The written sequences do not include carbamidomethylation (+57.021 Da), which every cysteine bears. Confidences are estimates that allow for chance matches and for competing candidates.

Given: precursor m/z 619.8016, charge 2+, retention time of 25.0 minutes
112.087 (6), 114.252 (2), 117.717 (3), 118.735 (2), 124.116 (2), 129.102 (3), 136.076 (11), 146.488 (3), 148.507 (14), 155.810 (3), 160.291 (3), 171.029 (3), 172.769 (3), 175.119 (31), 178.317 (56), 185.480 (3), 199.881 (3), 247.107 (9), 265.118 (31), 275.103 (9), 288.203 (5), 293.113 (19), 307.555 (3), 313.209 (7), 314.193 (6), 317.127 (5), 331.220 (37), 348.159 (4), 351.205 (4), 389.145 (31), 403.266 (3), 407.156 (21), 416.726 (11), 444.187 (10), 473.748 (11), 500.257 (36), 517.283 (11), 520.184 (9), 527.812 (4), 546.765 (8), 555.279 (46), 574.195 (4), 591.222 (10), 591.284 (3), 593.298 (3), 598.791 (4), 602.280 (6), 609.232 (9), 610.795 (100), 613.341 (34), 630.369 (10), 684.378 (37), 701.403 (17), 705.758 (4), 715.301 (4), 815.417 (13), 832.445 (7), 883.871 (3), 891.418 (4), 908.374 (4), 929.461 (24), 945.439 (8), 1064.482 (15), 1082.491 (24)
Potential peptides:
1) EYNMALGERR | 99%
Molecular formula: C51H83N17O17S; Calculated mass: 1237.5874 Da
Ions assigned:
ion	m/z
y1	175.119
y2	331.220
y4	517.283
y5	630.369
y6	701.403
y6^2	351.205
y7	832.445
y7^2	416.726
y8^2	473.748
y9^2	555.279
b2	293.113
b3	407.156
b5	609.232
b8	908.374
b9	1064.482
y2-H2O	313.209
y2-NH3	314.193
y4-NH3	500.257
y5-NH3	613.341
y6-NH3	684.378
y7-NH3	815.417
y8-NH3	929.461
y9-NH3^2	546.765
b2-H2O	275.103
b3-H2O	389.145
b4-H2O	520.184
b5-H2O	591.222
a2	265.118
p-H2O^2	610.795
NMA internal	317.127
imm R-NH3	112.087
imm Y	136.076

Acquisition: Experimental condition: organism: Homo sapiens; method: Orbitrap Fusion Lumos, trypsin digest, EThcD. The digesting enzyme was trypsin. Ions fragmented via HCD.